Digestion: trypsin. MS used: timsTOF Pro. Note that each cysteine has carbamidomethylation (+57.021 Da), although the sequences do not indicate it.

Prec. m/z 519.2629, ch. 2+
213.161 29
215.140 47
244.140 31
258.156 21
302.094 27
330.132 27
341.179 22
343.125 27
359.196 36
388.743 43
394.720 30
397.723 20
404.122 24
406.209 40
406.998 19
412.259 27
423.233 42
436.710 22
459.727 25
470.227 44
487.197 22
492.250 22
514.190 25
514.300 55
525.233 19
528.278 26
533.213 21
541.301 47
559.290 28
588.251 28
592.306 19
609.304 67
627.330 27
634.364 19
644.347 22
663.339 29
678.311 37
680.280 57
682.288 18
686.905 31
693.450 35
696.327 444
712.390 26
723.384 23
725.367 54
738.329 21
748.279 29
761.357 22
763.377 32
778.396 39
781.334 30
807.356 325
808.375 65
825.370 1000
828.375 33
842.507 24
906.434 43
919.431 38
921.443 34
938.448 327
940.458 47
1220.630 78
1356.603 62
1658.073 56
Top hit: VLESGEFTR
Posterior probability: 99%
Molecular formula: C45H72N12O16
Mass error: -7.4 ppm
Backbone bonds with an ion: 5 of 8
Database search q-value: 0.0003
Neutral mass: 1036.511 Da
Order not fixed by the main ion series: G5-E6, F7-R9
Fragment assignments:
423.233	y3+
609.304	y5+
696.327	y6+
825.370	y7+
938.448	y8+
213.161	b2+
258.156	y2-H2O+
406.209	y3-NH3+
678.311	y6-H2O+
807.356	y7-H2O+
921.443	y8-NH3+